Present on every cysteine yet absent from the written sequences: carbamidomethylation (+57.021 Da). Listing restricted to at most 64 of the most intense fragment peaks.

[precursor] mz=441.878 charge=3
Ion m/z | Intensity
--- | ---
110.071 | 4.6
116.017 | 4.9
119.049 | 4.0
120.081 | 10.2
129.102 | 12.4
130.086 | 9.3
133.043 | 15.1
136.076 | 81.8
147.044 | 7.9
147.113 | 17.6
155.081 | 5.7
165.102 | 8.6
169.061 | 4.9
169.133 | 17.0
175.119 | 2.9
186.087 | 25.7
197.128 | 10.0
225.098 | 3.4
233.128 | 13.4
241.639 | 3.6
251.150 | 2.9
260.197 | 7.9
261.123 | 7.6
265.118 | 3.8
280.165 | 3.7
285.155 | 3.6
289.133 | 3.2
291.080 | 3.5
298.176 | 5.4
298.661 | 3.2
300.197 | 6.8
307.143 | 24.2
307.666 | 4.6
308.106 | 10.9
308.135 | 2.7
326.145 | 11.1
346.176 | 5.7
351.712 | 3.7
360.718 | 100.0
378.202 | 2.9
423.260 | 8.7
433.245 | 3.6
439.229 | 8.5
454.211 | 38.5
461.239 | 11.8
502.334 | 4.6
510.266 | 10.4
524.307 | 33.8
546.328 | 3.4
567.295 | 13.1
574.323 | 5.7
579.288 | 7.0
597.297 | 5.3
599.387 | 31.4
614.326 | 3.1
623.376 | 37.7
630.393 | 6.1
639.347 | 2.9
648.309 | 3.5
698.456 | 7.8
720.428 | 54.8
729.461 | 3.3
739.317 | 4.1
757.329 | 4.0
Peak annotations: immonium H at 110.071; immonium F at 120.081; y1-H2O at 129.102; y1-NH3 at 130.086; immonium C(cam) at 133.043; y1 at 147.113; y2-H2O at 289.133; y2 at 307.143; b3-H2O at 308.135; b3 at 326.145; b4 at 439.229; y3 at 454.211; b5 at 510.266; y4 at 567.295; b6-H2O at 579.288; b6 at 597.297; b7-H2O at 739.317; b7 at 757.329
Assignment: TSHLASCIFCK (99%)
Modifications: only the fixed ones
Elemental formula: C56H90N16O17S2
Explained intensity: 25%
Bonds covered: 8 of 10
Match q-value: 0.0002
Precursor neutral mass: 1322.612 Da
Probable co-eluting peptide: YPVTYLK (2+, m/z 442.25): y2 at 260.197; b2 at 261.123; y3 at 423.260; b4 at 461.239; y4 at 524.307; y5 at 623.376; y6 at 720.428

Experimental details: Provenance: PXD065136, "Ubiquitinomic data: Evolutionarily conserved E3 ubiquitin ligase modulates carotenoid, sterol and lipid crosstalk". Material from Phaffia rhodozyma was analysed. The protein sample was treated with trypsin for digestion. These are HCD spectra acquired on Q Exactive HF-X.